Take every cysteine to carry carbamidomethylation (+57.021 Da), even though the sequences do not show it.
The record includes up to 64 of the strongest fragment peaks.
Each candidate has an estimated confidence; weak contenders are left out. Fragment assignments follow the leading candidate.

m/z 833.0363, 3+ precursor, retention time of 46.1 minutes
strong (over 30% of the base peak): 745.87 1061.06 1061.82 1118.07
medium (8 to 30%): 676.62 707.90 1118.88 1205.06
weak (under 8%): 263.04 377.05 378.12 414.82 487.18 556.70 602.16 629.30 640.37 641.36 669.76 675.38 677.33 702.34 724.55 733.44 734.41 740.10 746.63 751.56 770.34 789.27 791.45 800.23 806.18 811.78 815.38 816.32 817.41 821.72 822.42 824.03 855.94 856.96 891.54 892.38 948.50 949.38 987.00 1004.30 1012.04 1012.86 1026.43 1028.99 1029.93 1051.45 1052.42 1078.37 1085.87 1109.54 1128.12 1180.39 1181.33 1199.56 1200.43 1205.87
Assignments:
676.62,y10²⁺
855.94,y13²⁺ +EDD
891.54,y14²⁺ +A
948.50,y15²⁺ +N
1061.06,y17²⁺ +PQ
707.90,y17³⁺
1118.07,y18²⁺ +N
745.87,y18³⁺
1199.56,y19²⁺ +Y
800.23,y19³⁺
377.05,b3 +VYN
378.12,b3 iso1
Assignment: VYNPQNAEDDM(+15.99)IEMEEERLR, probability 0.60 / VYNPQNAEDDMIEM(+15.99)EEERLR, probability 0.35
Protein's organism: Mus musculus | Precursor neutral mass: 2496.087 Da

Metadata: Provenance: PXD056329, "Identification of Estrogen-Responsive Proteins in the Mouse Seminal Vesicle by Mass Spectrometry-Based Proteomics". The sample under study is from Mus musculus. Seminal vesicles lysed in 8 M urea/ammonium bicarbonate, reduced, alkylated, trypsin digested; nanoLC (EASY-Spray PepMap C18, 2 h gradient) DDA on LTQ Orbitrap Velos Pro, CID MS/MS in ion trap; label-free quantification. Sample details: strain: CD-1; material: seminal vesicle; health: orchidectomized; treatment: vehicle (corn oil); time: 5 days daily injection, 24 h after last dose. The digest was prepared with trypsin. Tandem mass spectra were obtained on LTQ Orbitrap Velos. Fragment m/z values are accurate only to about 0.5.